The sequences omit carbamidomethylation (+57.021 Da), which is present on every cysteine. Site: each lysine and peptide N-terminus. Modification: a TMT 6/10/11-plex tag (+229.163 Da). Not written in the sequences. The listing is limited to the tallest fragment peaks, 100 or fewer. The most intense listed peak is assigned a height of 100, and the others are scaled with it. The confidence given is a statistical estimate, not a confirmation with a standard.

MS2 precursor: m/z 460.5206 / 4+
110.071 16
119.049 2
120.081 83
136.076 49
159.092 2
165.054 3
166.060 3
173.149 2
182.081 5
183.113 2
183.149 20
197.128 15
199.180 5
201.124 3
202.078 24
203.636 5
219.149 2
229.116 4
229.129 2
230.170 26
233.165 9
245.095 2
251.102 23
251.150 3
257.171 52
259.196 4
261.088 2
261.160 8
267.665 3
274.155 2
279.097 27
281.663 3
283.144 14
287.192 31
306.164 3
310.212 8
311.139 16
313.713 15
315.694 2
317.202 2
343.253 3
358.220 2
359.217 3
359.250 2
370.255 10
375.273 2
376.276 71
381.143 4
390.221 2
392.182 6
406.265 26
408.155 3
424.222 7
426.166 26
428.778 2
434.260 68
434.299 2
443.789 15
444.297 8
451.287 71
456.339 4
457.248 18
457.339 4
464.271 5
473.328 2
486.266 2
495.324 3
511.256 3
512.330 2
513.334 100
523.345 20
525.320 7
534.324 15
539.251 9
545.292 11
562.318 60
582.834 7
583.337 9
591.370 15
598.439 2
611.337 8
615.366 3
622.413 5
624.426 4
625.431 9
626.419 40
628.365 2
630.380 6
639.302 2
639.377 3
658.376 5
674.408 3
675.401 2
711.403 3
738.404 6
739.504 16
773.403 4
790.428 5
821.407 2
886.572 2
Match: GFQLDYFLIHK, probability 99%
Modifications: only the fixed ones
Molecular formula: C84[13C]8H137N17[15N]2O20
Matched intensity: 72%
Bonds covered: 10 of 10
Protein: GNAT family N-acetyltransferase (EU348_10545, A0A411DMJ9)
Protein positions: 195-205
Residues whose order the peaks leave open: none
Peak identities:
imm. H	110.071
imm. F	120.081
imm. Y	136.076
cleaved tag	230.170
int(FL-28)	233.165
int(DY-28)	251.102
int(IH)	251.150
y2^2	257.171
a1	259.196
int(FL)	261.160
int(DY)	279.097
int(YF-28)	283.144
b1	287.192
int(YF)	311.139
y3^2	313.713
y1-17	359.250
y4^2	370.255
y1	376.276
int(LDY)	392.182
a2	406.265
int(YFL)	424.222
int(DYF)	426.166
b2	434.260
y5^2	443.789
y2-18	495.324
y2	513.334
y6^2	525.320
a3	534.324
int(LDYF)	539.251
b3-17	545.292
b3	562.318
y7^2	582.834
y7^2 13C	583.337
y3	626.419
y8^2	639.377
b4-17	658.376
b4	675.401
y4	739.504
b5-17	773.403
b5	790.428
y5	886.572

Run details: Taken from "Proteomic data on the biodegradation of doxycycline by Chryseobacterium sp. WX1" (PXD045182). The sample analysed here came from Chryseobacterium sp. P567. Cleaved with trypsin. Fragmentation was carried out by HCD, with Orbitrap Exploris 480 as the instrument.